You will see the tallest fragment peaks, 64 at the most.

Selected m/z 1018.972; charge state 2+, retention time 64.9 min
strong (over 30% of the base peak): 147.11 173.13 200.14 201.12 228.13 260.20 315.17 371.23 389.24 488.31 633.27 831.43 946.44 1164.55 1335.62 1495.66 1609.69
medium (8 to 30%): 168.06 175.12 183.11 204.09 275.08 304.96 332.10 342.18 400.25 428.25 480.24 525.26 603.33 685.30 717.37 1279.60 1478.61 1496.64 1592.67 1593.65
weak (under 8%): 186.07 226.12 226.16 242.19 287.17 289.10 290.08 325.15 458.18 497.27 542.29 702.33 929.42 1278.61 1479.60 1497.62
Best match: SLNLNC[Carbamidomethyl]GNFADNNDVELK
How sure: 99%
Lower-ranked matches: nothing close
Intensity explained: 81%
Protein: Reelin (DPMN_004902, A0A9D4RW06)
Residues: 691-708
Taxon: Dreissena polymorpha
Observed mass: 2035.929 Da
Residues whose order the peaks leave open: S1-L2, F9-A10
Fragment ions: 147.11: y1+ | 173.13: a2+ | 183.11: b2-H2O+ | 200.14: internal LN-CO | 201.12: b2+ | 228.13: internal LN | 242.19: y2-H2O+ | 260.20: y2+ | 275.08: internal NC[Carbamidomethyl] | 287.17: a3+ | 315.17: b3+ | 332.10: internal NC[Carbamidomethyl]G | 342.18: internal NLN | 371.23: y3-H2O+ | 389.24: y3+ | 400.25: a4+ | 428.25: b4+ | 488.31: y4+ | 525.26: b5-NH3+ | 542.29: b5+ | 603.33: y5+ | 685.30: b6-NH3+ | 702.33: b6+ | 717.37: y6+ | 831.43: y7+ | 929.42: y8-NH3+ | 946.44: y8+ | 1164.55: y10+ | 1278.61: y11+ | 1279.60: y11+ 13C | 1335.62: y12+ | 1478.61: y13-NH3+ | 1495.66: y13+ | 1592.67: y14-NH3+ | 1609.69: y14+

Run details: Organism: Dreissena polymorpha. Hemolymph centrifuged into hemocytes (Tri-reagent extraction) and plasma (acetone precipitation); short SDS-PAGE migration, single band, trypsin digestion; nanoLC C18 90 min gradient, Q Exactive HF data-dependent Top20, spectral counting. Proteolytic enzyme: trypsin. For these measurements the instrument was Q Exactive HF.